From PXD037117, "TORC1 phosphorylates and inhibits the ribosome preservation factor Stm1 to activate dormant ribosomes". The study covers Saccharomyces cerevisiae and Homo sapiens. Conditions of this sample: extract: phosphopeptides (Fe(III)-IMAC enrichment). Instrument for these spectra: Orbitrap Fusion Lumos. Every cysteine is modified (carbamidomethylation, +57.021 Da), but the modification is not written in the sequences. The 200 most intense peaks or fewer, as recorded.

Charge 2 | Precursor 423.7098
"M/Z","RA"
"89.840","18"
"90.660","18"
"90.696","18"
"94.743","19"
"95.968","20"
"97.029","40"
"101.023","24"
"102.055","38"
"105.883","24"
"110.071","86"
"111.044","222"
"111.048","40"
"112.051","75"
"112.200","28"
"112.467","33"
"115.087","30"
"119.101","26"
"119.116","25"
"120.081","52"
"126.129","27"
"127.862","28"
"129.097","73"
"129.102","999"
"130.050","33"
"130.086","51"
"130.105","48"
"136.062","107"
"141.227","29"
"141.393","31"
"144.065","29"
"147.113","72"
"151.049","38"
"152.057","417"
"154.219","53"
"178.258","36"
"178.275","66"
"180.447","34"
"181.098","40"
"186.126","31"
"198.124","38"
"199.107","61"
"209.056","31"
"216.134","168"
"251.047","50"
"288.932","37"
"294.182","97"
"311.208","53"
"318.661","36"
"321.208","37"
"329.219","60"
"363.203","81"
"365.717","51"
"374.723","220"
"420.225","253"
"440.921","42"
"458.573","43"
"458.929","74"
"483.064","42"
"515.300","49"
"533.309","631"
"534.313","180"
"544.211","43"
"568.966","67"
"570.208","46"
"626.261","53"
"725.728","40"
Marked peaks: [(120.081, "F immonium"), (129.102, "y1-H2O+"), (130.086, "y1-NH3+"), (130.105, "y1-H2O+ M+1"), (147.113, "y1+"), (198.124, "b2-H2O+"), (199.107, "b2-NH3+"), (216.134, "b2+"), (311.208, "b3-H2O+"), (329.219, "b3+"), (363.203, "y3-H3PO4+"), (374.723, "precursor-H3PO4++"), (420.225, "y4-H3PO4+"), (515.300, "b5-H2O+"), (533.309, "b5+"), (534.313, "b5+ M+1")]
Assignment: KSIGFS(ph)K, 0.40; else KSGIFS(ph)K, 0.25; else KS(ph)GIFSK, 0.10; else other, 0.25
Neutral mass: 845.405 Da